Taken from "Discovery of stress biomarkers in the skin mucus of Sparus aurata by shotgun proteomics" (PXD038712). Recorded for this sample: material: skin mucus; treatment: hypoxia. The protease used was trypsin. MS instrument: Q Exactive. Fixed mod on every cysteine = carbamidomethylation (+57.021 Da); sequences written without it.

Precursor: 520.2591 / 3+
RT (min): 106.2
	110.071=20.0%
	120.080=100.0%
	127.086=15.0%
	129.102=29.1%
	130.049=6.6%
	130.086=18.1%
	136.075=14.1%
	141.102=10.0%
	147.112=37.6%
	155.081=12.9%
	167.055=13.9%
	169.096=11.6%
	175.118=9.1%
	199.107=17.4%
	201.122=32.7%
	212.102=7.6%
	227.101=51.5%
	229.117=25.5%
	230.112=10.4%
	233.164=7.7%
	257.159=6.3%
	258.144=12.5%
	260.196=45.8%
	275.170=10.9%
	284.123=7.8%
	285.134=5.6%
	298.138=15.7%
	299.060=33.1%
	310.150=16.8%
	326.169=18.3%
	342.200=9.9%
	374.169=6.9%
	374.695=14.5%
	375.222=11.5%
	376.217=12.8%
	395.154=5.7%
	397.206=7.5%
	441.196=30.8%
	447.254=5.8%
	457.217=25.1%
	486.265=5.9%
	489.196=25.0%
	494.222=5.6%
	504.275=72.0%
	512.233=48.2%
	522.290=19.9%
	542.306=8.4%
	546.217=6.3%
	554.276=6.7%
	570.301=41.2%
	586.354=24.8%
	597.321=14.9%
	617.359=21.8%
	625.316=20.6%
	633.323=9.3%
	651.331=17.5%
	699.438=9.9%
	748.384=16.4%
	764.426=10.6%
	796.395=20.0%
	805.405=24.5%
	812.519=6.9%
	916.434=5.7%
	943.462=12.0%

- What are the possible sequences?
  1. APEVDIEGPEFDIK (high)

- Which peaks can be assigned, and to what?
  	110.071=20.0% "n/a"
	120.080=100.0% "imm(F)"
	127.086=15.0% "int(GP-CO)"
	129.102=29.1% "y1-H2O"
	130.049=6.6% "n/a"
	130.086=18.1% "y1-NH3"
	136.075=14.1% "n/a"
	141.102=10.0% "a2"
	147.112=37.6% "y1"
	155.081=12.9% "int(GP)"
	167.055=13.9% "n/a"
	169.096=11.6% "b2"
	175.118=9.1% "n/a"
	199.107=17.4% "int(PE-CO)"
	201.122=32.7% "int(EV-CO)"
	212.102=7.6% "n/a"
	227.101=51.5% "int(PE)"
	229.117=25.5% "int(EV)"
	230.112=10.4% "n/a"
	233.164=7.7% "n/a"
	257.159=6.3% "n/a"
	258.144=12.5% "n/a"
	260.196=45.8% "y2"
	275.170=10.9% "n/a"
	284.123=7.8% "int(EGP)"
	285.134=5.6% "n/a"
	298.138=15.7% "b3"
	299.060=33.1% "n/a"
	310.150=16.8% "n/a"
	326.169=18.3% "y5++"
	342.200=9.9% "n/a"
	374.169=6.9% "int(PEF)"
	374.695=14.5% "y6++"
	375.222=11.5% "y3"
	376.217=12.8% "n/a"
	395.154=5.7% "n/a"
	397.206=7.5% "b4"
	441.196=30.8% "int(PEVD)"
	447.254=5.8% "n/a"
	457.217=25.1% "n/a"
	486.265=5.9% "n/a"
	489.196=25.0% "int(PEFD)"
	494.222=5.6% "b5-H2O"
	504.275=72.0% "y4-H2O"
	512.233=48.2% "b5"
	522.290=19.9% "y4"
	542.306=8.4% "n/a"
	546.217=6.3% "n/a"
	554.276=6.7% "int(PEVDI)"
	570.301=41.2% "n/a"
	586.354=24.8% "n/a"
	597.321=14.9% "a6"
	617.359=21.8% "n/a"
	625.316=20.6% "b6"
	633.323=9.3% "y5-H2O"
	651.331=17.5% "y5"
	699.438=9.9% "n/a"
	748.384=16.4% "y6"
	764.426=10.6% "n/a"
	796.395=20.0% "n/a"
	805.405=24.5% "y7"
	812.519=6.9% "n/a"
	916.434=5.7% "y8-H2O"
	943.462=12.0% "n/a"
Probable second peptide in the scan: TAHFLPEFLGATQK, 3+, precursor 520.61. Ions: y2 (275.170), b3 (310.150), y3 (376.217), y4 (447.254), b4 (457.217), b5 (570.301), y6 (617.359), y7 (764.426), b7 (796.395), b8 (943.462)